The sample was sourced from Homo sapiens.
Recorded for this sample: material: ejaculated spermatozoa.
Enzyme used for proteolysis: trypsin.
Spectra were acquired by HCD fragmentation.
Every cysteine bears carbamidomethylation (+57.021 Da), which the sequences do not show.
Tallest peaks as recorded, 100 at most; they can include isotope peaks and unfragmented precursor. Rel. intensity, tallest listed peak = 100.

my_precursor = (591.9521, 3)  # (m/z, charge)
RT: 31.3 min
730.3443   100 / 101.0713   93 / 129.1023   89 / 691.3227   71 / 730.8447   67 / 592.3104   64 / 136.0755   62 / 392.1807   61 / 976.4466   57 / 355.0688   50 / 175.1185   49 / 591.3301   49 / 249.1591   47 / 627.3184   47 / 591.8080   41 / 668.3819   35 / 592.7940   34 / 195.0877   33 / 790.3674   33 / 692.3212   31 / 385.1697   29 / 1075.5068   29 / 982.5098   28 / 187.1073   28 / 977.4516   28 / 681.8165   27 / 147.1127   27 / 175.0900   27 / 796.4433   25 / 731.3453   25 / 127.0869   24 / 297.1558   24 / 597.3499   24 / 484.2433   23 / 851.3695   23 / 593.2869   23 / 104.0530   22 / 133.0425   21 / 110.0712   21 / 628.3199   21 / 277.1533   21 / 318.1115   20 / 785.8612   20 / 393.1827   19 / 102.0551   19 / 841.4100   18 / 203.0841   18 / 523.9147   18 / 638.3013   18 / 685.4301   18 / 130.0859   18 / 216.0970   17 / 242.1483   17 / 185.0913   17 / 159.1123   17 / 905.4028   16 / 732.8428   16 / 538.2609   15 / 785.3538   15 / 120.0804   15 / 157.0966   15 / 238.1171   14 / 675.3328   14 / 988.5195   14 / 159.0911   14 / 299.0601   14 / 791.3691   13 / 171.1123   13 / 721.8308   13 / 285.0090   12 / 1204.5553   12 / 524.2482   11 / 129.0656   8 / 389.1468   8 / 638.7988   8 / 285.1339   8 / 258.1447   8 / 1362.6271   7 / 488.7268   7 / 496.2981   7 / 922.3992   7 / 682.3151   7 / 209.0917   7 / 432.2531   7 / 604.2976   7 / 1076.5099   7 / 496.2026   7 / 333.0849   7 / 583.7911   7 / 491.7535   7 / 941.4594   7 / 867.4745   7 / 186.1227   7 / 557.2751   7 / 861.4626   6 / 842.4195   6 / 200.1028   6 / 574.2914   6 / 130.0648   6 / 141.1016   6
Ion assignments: 101.0713 Q immonium | 102.0551 E immonium | 159.0911 W immonium | 159.1123 a2 | 175.1185 y1 | 187.1073 b2 | 297.1558 b3-H2O | 385.1697 int. PSAE | 432.2531 y3 | 488.7268 y7++ | 538.2609 y8++ | 638.3013 y10++ | 638.7988 y10++ 13C | 681.8165 y11++ | 682.3151 y11++ 13C | 721.8308 y12-NH3++ | 730.3443 y12++ | 730.8447 y12++ 13C | 731.3453 y12++ 13C2 | 785.8612 y13-NH3++ | 790.3674 y6 | 791.3691 y6 13C | 976.4466 y7 | 977.4516 y7 13C | 1075.5068 y8 | 1076.5099 y8 13C | 1204.5553 y9 | 1362.6271 y11
Best hit: VSQPSAEVWN[+0.9840]ENKER
Estimated confidence: 0.95
Lower-ranked matches: VSQPSAEVWNEN[+0.9840]KER (0.05)
These differ only in where the modification sits.
Mods: deamidation on N10 | Calculated mass: 1772.8329 Da | Precursor mass error: +0.9 ppm | Share of listed intensity explained: 33% | Species: Homo sapiens